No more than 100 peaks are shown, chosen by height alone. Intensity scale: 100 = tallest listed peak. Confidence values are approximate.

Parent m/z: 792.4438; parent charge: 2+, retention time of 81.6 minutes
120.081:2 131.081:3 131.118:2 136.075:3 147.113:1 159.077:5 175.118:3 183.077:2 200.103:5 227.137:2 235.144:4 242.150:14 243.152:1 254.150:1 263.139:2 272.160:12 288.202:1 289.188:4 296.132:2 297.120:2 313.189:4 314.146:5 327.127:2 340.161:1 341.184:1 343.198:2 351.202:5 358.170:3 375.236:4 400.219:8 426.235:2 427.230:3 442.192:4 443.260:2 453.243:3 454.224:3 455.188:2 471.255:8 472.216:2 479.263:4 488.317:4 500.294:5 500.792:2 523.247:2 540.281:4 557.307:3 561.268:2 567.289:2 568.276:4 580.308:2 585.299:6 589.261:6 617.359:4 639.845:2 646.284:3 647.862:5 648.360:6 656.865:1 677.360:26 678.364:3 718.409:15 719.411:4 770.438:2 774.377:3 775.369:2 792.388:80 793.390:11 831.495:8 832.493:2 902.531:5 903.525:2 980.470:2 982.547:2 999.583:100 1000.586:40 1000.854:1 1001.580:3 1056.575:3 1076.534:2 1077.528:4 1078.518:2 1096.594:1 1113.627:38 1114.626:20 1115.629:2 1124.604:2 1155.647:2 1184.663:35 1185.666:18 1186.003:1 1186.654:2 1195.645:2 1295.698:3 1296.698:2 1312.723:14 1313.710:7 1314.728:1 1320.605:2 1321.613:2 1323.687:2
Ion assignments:
- a2, 131.081
- b2, 159.077
- y1, 175.118
- internal QA, 200.103
- internal IQ, 242.150
- internal IQ 13C, 243.152
- b3-H2O, 254.150
- b3, 272.160
- y2, 288.202
- internal AIQ, 313.189
- internal QAN, 314.146
- y3, 375.236
- b4, 400.219
- internal IQAN, 427.230
- y8-NH3++, 443.260
- b5-H2O, 453.243
- b5, 471.255
- y4, 488.317
- y9++, 500.294
- y9++ 13C, 500.792
- a6, 557.307
- b6-H2O, 567.289
- b6-NH3, 568.276
- b6, 585.299
- y5, 617.359
- y12-H2O++, 647.862
- y12-H2O++ 13C, 648.360
- y12++, 656.865
- y6, 718.409
- y6 13C, 719.411
- y7, 831.495
- y7 13C, 832.493
- y8, 902.531
- y9, 999.583
- y9 13C, 1000.586
- y10-NH3, 1096.594
- y10, 1113.627
- y10 13C, 1114.626
- y10 13C2, 1115.629
- y11, 1184.663
- y11 13C, 1185.666
- y12-NH3, 1295.698
- y12-NH3 13C, 1296.698
- y12, 1312.723
Sequence: SAIQANPALTELSLR - firm
Molecular formula: C68H118N20O23; Calculated monoisotopic mass: 1582.8679 Da; Bond coverage: 13 of 14; Protein match: Ribonuclease inhibitor (Rnh1, P29315); Precursor neutral mass: 1582.873 Da; Order not shown by the fragments: S1-A2

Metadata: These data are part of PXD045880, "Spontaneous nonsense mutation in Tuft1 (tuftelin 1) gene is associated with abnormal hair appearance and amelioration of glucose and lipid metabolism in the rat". The sample derives from Rattus norvegicus. Conditions of this sample: strain: BXH6 recombinant inbred; material: liver; genotype: Tuft1 nonsense mutant. The digestion used trypsin. Note that the data were acquired on Orbitrap Exploris 480 with HCD fragmentation.